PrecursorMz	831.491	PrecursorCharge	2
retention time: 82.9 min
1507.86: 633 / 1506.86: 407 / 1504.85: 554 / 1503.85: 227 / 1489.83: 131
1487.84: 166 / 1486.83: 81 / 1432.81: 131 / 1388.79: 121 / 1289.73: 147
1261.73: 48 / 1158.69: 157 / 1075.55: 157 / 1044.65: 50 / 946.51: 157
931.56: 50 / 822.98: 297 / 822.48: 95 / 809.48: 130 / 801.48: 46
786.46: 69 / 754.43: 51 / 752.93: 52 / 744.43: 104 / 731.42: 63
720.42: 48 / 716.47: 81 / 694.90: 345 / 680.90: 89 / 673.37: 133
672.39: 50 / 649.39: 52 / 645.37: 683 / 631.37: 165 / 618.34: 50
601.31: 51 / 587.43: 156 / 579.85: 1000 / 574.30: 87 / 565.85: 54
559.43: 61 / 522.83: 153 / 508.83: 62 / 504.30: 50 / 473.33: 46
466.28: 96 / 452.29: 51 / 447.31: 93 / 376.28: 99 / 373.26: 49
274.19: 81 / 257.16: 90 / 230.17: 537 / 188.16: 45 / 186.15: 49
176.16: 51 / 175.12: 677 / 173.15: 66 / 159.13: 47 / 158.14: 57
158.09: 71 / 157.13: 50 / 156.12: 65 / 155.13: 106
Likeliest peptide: [TMT6plex]-K[TMT6plex]ENTLNMVVR 99%
Modifications: a TMT 6/10/11-plex tag on the N-terminus and a TMT 6/10/11-plex tag on K1
Share of listed intensity explained: 56%
Bonds covered: 8 of 9
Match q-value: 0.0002
Protein: Serine protease HTRA1 (Htra1, Q9R118)
Protein positions: 454-463
Neutral mass: 1660.967 Da
Identified fragments: 158.09 is y1-NH3 | 175.12 is y1 | 230.17 is intact tag | 257.16 is y2-NH3 | 274.19 is y2 | 373.26 is y3 | 504.30 is y4 | 522.83 is b5++ | 559.43 is a1 | 579.85 is b6++ | 587.43 is b1 | 601.31 is y5-NH3 | 618.34 is y5 | 645.37 is b7++ | 694.90 is b8++ | 716.47 is b2 | 731.42 is y6 | 744.43 is b9++ | 822.48 is precursor-H2O++ | 822.98 is precursor-NH3++ | 931.56 is b4 | 946.51 is y8 | 1044.65 is b5 | 1075.55 is y9 | 1158.69 is b6 | 1261.73 is a7 | 1289.73 is b7 | 1388.79 is b8

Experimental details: Sample: Mus musculus. Recorded for this sample: material: primary lung fibroblasts; tmt channels: control, hypoosmotic, hyperosmotic, low temperature, high temperature (duplicates) mixed in one run. Protease: trypsin. The mass spectrometer used was Q Exactive, with HCD as the fragmentation method.